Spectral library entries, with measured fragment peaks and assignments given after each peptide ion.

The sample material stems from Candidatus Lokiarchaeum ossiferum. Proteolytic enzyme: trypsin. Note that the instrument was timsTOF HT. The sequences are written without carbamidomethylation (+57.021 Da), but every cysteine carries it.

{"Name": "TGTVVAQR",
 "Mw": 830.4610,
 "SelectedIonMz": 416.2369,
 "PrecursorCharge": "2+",
 "ions": [[260.1237,88,"b3"],[267.2144,60],[269.1225,50],[270.1218,54],[273.1534,76],[276.0619,66],[281.1244,66],[281.6570,76],[303.1636,69],[303.1807,46,"y2"],[310.6367,69],[315.1681,62],[328.1845,99],[332.1983,65],[334.2842,62],[338.1818,48],[341.1854,52,"b4-H2O"],[350.1568,66],[352.6976,78],[353.1560,42],[353.1799,70],[356.7026,142],[356.7082,65,"y7-H2O++"],[359.1890,51,"b4"],[359.7148,51],[367.2310,55],[371.1155,49],[374.2170,363,"y3"],[375.2146,48],[379.2014,40],[382.1440,54],[382.1900,85],[384.2004,41],[385.7233,75],[396.2013,97],[396.2587,59],[398.7323,80],[407.2288,84,"parent-H2O++"],[408.7113,91],[412.2515,50],[423.1750,55],[426.2394,99],[458.2744,68],[465.2502,87],[473.2847,999,"y4"],[473.2989,43],[474.2545,42],[475.3024,84],[498.2285,48],[501.1815,50],[503.7715,82],[521.2062,62],[530.2999,51],[555.2390,40],[571.2797,46],[572.3237,42],[572.3514,489,"y5"],[573.3029,314],[573.3217,44],[578.3212,42],[578.3385,450],[579.3326,48],[579.3515,46],[582.3416,55],[588.3259,51],[594.3144,42],[598.2964,43],[604.3740,42],[605.2296,48],[606.3388,95],[607.3377,101],[616.3559,47],[620.2640,166],[628.2466,43],[631.3774,49],[631.3922,46],[634.3185,47],[651.3431,51],[659.3510,72],[667.3040,45],[670.3123,64],[670.3250,60],[673.3846,71],[673.4020,481,"y6"],[675.3760,102],[676.3492,40],[683.3889,41],[687.3534,170],[688.3256,116],[702.3248,43],[703.3780,147],[705.3633,99],[711.3944,47],[714.3865,52],[730.4000,85],[730.4099,82],[730.4236,111,"y7"],[731.4252,342],[734.3163,60],[740.4076,44]]}
Estimated confidence: very strong

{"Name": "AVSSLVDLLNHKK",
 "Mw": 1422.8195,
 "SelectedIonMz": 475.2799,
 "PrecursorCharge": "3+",
 "ions": [[180.6745,15],[192.0256,16],[234.0066,30],[270.1443,86],[342.2017,33,"int. DLL"],[353.5373,12],[354.1235,100],[376.2227,104],[380.6703,79],[393.5712,12],[403.1848,38],[457.1631,10],[458.7234,13],[461.1950,81],[483.7905,85,"y8++"],[484.2906,86,"y8++ M+1"],[486.4518,31],[490.1006,30],[502.2440,41],[502.2571,90],[508.2134,38],[509.2810,37,"y4-NH3"],[526.2995,51],[526.3197,21,"y4"],[528.2550,61],[528.3023,84],[530.3495,68],[531.6119,10],[540.3124,82],[540.3261,69,"y9++"],[541.3312,118],[560.3540,31],[562.3601,22],[566.3318,40],[566.4810,15],[569.3279,21],[574.8362,43,"y10-H2O++"],[583.8514,36,"y10++"],[584.3535,78],[597.3165,14],[599.1429,18],[606.4042,76],[618.2575,29],[618.8620,95,"y11-NH3++"],[619.3813,91],[620.8578,58],[627.3649,999,"y11++"],[627.8586,65],[635.3334,19],[639.3586,39,"b12++"],[639.3983,21,"y5"],[646.3284,90],[661.3379,58],[668.3828,85,"y12-NH3++"],[668.9023,62],[672.4503,49],[673.4392,21],[676.8998,70,"y12++"],[677.3639,15],[677.3843,82],[693.8708,11],[701.3849,27],[708.0527,12],[715.3336,37],[721.3998,65],[749.3542,21],[750.3417,38],[752.4747,66,"y6"],[752.4827,70],[752.4962,44],[752.5284,15],[753.4669,25],[758.3167,22],[779.8269,11],[820.4706,47],[822.4002,31],[840.4763,52],[842.4662,27],[847.6025,14],[848.4615,27],[849.4952,23,"y7-H2O"],[849.5266,52],[850.4923,45,"y7-NH3"],[867.4897,112],[867.5148,72,"y7"],[867.5331,54],[868.5048,49],[868.5173,130],[901.3360,43],[966.5690,142,"y8"],[966.5851,58],[968.5818,38],[979.5283,32],[1080.6786,15],[1082.6447,17],[1107.6157,44],[1108.6335,45],[1216.3890,11],[1364.6204,15],[1395.4039,11]]}
Estimated confidence: very strong

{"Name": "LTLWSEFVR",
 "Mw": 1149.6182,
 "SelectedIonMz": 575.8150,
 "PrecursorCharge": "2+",
 "ions": [[131.3415,11],[140.4359,12],[197.1230,36],[215.1374,93,"b2"],[272.1760,51],[281.0389,14],[300.1663,34],[300.1765,80],[330.2186,45],[385.1557,53],[403.2005,61,"y6-H2O++"],[403.6976,93,"y6-NH3++"],[405.4903,12],[411.6965,77],[444.2209,35],[447.1857,14],[459.2525,16],[462.2563,68],[468.7495,91,"y7++"],[469.7600,59],[486.3070,39,"a4"],[514.2936,20,"b4"],[517.2292,31],[519.7820,58],[534.2792,28],[548.3422,45],[550.2968,48,"y4"],[550.3221,20],[553.1880,12],[562.7925,49],[566.3668,29],[581.2708,26],[593.3257,19],[599.2797,32],[601.3446,19,"b5"],[606.3248,28],[607.3120,70],[617.2662,69],[633.5043,30],[634.0545,22],[636.9993,16],[637.2813,17],[637.2912,50],[637.3281,663,"y5"],[637.3432,37],[638.3109,57],[645.4266,28],[663.3458,59],[664.3378,56],[677.3231,29],[694.3175,14],[776.4290,23],[776.4453,35],[776.7048,11],[777.4343,137],[789.4318,58],[791.4404,18],[805.3770,15],[805.3908,37,"y6-H2O"],[805.4103,43],[807.3750,43],[823.2210,11],[823.4045,999,"y6"],[824.3975,82],[824.4418,46],[918.4811,18,"y7-H2O"],[919.5120,22],[921.4774,25],[923.4865,21],[923.5023,132],[924.5231,27],[925.4918,60],[936.4612,69],[936.4924,350,"y7"],[936.5236,48],[937.5424,22],[938.4879,22],[940.6687,15],[978.4980,32],[994.5159,25],[1003.5450,13],[1024.3650,12],[1036.5834,26],[1037.5208,16],[1037.5460,143,"y8"],[1038.5638,63],[1039.5924,51],[1047.5132,16],[1049.5441,15],[1576.3015,15]]}
Estimated confidence: very strong

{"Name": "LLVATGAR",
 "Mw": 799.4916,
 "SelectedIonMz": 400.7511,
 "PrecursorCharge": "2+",
 "ions": [[199.1759,20],[227.1785,13],[286.1483,52,"y3-NH3"],[303.1738,30,"y3"],[324.1739,10],[371.1740,11],[387.2013,41,"y4-NH3"],[404.2244,173,"y4"],[405.2200,12],[406.2313,13],[431.2304,11],[457.2451,19],[458.2302,26,"y5-NH3"],[459.2504,10],[475.2615,537,"y5"],[477.2632,11],[530.3006,24],[556.3230,24,"y6-H2O"],[574.2975,12],[574.3302,999,"y6"],[576.3439,28],[687.4150,195,"y7"]]}
Estimated confidence: very strong

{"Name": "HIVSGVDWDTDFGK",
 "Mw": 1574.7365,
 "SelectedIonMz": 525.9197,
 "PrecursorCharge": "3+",
 "ions": [[223.1544,70,"a2"],[223.1661,51],[224.1584,90],[251.1508,120,"b2"],[274.1115,61],[274.1180,74],[302.1084,69],[319.1070,77],[332.1018,86],[350.2119,42,"b3"],[351.1933,240],[351.2009,148,"y3"],[351.2121,78],[351.2231,91],[354.1125,56],[395.2080,88],[399.1296,51],[404.2678,50],[420.2389,53],[434.6970,65,"y7++"],[437.2473,154,"b4"],[437.2589,55],[449.2189,34],[452.0877,75],[458.2282,53],[462.1742,52],[466.2238,82,"y4"],[466.2387,39],[466.2699,98],[467.2359,56],[473.1859,96],[474.3207,37],[475.2859,56],[475.7026,75],[476.2606,140,"b5-H2O"],[477.2449,73],[477.2535,74],[479.1801,46,"int. DTDF"],[494.2746,570,"b5"],[494.9594,45],[495.2668,38],[515.2363,62],[540.4423,34],[555.7748,70,"b10++"],[567.2697,139],[567.2773,284,"y5"],[567.2876,87],[575.2122,68],[575.3250,66,"b6-H2O"],[580.1632,63],[593.3305,58],[593.3387,77,"b6"],[593.3491,74],[596.2822,50],[620.2597,60],[645.3021,36],[646.8340,62],[651.3481,74],[665.2550,37],[665.2980,59],[666.2816,93],[666.3120,59],[675.8243,52],[682.2391,51],[682.2775,49],[682.3062,962,"y6"],[684.3268,57],[690.3620,62,"b7-H2O"],[704.2896,74],[704.3364,87],[708.3669,999,"b7"],[708.4778,52],[711.3944,42],[729.3799,68],[731.8885,90],[738.3158,44],[761.3611,42],[779.3836,37],[790.3986,34],[808.4335,37],[809.4146,52],[809.4230,60],[816.4026,38],[824.3742,65],[835.4268,58],[837.3087,60],[868.3835,437,"y7"],[879.4108,41],[880.4660,39],[896.4645,50],[947.3984,53],[965.3943,51,"y8-H2O"],[969.4543,38],[971.5059,50],[983.4059,150,"y8"],[983.4213,53],[984.4189,157],[993.3974,55],[1009.4865,40,"b9"],[1104.4673,51]]}
Estimated confidence: very strong

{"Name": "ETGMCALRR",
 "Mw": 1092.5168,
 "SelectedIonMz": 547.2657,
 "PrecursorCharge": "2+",
 "ions": [[226.1170,188],[258.0904,100],[261.1537,100],[288.1177,118,"b3"],[298.1188,165],[311.2052,75],[314.1945,147,"y2-NH3"],[338.1404,80],[357.1396,64],[359.1648,158],[382.7247,197],[395.2158,160],[398.2178,102],[401.1468,86,"b4-H2O"],[404.2106,218],[410.2145,170],[419.1648,68,"b4"],[427.1781,146],[427.2712,76,"y3-NH3"],[432.7234,102],[441.7244,288],[457.7437,86],[474.2375,117,"y8-NH3++"],[474.7370,149],[481.2890,78],[482.7510,422,"y8++"],[487.2714,181],[491.2251,158],[493.2490,241],[498.3073,88],[498.3149,204,"y4-NH3"],[501.7543,119],[502.2989,91],[507.7341,116],[515.2631,70],[516.2557,96],[516.3247,92],[518.3018,70],[519.2750,114],[519.7239,64],[525.2546,185],[528.7439,175],[529.2600,68],[529.7155,146],[529.7404,206],[538.2515,304],[538.2628,999,"parent-H2O++"],[538.2733,181],[544.2079,78],[579.1840,89,"b5"],[592.3021,117],[592.3212,103],[594.3550,77],[600.3189,66],[615.3369,66],[628.2393,179],[633.3489,92],[635.2741,124],[642.3008,96],[658.3449,654,"y5-NH3"],[660.3453,86],[672.3055,72],[689.3350,100],[690.3800,74],[704.3728,112],[721.3379,150],[745.3436,85],[754.3710,81],[756.3641,67],[767.3760,114],[774.3650,229],[775.3807,110],[789.3878,66,"y6-NH3"],[790.3407,98],[804.4177,69],[816.3018,102],[819.4070,110],[846.3733,100],[846.4011,265,"y7-NH3"],[846.4246,76],[850.3977,243],[851.3757,86],[860.4470,111],[863.4277,66,"y7"],[863.4409,127],[865.3696,111],[865.4388,109],[866.4597,116],[884.4689,93],[903.4261,94],[919.3991,125],[919.4197,246,"b8"],[937.3924,72],[947.4587,76,"y8-NH3"],[950.4594,68],[961.4066,107],[988.4308,107],[992.4812,212],[1014.0156,134],[1098.6128,84]]}
Estimated confidence: very strong